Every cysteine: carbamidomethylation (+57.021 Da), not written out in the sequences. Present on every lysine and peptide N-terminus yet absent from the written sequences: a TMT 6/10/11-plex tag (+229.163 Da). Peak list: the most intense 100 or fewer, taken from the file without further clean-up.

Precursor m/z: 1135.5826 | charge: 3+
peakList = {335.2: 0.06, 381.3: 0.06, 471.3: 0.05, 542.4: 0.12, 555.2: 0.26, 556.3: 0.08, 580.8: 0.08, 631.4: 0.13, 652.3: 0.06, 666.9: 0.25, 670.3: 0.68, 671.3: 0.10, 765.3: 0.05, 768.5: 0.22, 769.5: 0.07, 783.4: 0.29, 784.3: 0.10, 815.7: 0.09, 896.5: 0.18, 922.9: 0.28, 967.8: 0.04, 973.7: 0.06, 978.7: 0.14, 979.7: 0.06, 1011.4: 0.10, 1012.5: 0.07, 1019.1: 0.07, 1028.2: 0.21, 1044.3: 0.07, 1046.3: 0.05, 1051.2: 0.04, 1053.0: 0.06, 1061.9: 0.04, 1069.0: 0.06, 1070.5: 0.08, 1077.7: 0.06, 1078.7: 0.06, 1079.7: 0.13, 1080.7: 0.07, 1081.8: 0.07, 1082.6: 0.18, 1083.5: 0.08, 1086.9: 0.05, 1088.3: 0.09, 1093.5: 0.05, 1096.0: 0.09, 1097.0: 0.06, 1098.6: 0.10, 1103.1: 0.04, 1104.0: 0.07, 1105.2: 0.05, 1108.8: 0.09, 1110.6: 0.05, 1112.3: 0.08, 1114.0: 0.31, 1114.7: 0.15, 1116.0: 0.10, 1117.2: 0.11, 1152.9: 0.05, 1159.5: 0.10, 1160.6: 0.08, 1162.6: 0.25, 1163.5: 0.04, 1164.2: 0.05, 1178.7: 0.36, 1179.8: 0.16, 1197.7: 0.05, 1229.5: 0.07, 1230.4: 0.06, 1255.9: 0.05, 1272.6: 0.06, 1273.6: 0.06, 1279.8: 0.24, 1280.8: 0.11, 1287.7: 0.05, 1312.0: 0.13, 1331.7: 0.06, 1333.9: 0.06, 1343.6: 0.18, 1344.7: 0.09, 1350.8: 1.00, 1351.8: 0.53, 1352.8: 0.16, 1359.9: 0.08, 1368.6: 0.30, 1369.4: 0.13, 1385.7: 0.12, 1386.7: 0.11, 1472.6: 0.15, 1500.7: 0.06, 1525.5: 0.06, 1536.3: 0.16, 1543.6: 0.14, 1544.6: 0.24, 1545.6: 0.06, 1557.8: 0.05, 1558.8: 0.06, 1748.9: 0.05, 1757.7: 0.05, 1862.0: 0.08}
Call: IAGAPEPLTVTAPSLTIAENM(ox)ADLIDGYCR [99%]
Modified residues: oxidation on M21 | Chemical formula: C145[13C]4H243N36[15N]O49S2 | Source protein: Focal adhesion kinase 1 (PTK2, Q05397) | Protein positions: 320-349
Identified fragments: 335.2 (y2); 471.3 (b3); 542.4 (b4); 555.2 (y4); 556.3 (y4+i); 652.3 (y5-H2O); 670.3 (y5); 671.3 (y5+i); 765.3 (y6-H2O); 768.5 (b6); 769.5 (b6+i); 783.4 (y6); 784.3 (y6+i); 815.7 (b15-H2O²⁺); 896.5 (y7); 978.7 (b8); 1011.4 (y8); 1012.5 (y8+i); 1019.1 (y18-H2O²⁺); 1028.2 (y18²⁺); 1079.7 (b9); 1080.7 (b9+i); 1082.6 (y9); 1083.5 (y9+i); 1114.0 (y20²⁺); 1178.7 (b10); 1179.8 (b10+i); 1197.7 (b22²⁺); 1229.5 (y10); 1230.4 (y10+i); 1279.8 (b11); 1280.8 (b11+i); 1312.0 (b24²⁺); 1343.6 (y11); 1344.7 (y11+i); 1350.8 (b12); 1351.8 (b12+i); 1368.6 (b25²⁺); 1472.6 (y12); 1536.3 (b28²⁺); 1543.6 (y13); 1748.9 (b16); 1757.7 (y15); 1862.0 (b17)

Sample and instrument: The sample was taken from Homo sapiens. Recorded for this sample: fraction: 5. The digesting enzyme was trypsin. Fragmentation by CID; spectra measured on Orbitrap Fusion Lumos. Low-resolution MS/MS; allow 0.5 m/z on fragment masses.